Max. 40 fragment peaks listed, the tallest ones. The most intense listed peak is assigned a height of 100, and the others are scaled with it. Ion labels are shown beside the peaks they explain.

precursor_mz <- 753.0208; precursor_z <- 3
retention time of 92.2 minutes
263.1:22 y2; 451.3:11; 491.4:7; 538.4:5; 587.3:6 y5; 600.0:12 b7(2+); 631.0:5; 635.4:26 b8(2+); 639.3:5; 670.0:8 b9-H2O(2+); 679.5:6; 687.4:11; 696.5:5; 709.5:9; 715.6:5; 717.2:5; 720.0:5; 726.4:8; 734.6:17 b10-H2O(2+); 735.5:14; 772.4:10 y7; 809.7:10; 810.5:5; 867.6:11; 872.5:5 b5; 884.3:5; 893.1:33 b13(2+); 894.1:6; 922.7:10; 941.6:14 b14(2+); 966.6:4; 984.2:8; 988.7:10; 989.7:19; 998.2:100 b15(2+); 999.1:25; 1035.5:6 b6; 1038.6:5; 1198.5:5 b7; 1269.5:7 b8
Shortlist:
* [+304.2071]-SGMYEYYASEGQNPLPF, 0.90
Precursor error: +1.6 ppm
Matched intensity: 55%
Bonds covered: 9 of 16
Taxon: Homo sapiens
Cleavage: one end was not made by the enzyme
Order taken from the database: S1-E5, S9-E10, G11-Q12, P16-F17

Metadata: Sample from Homo sapiens. Sample conditions: material: retina (macular punch inferior to fovea); mixed in multiplex: post-mortem interval 12 h and 18 h, 7 donors; fraction: high pH fraction 23% acetonitrile. The peptides come from proteins digested with trypsin. Peptides were fragmented with CID and the spectra were recorded on Orbitrap Eclipse. Fragment masses are of low resolution, good to about 0.5 m/z.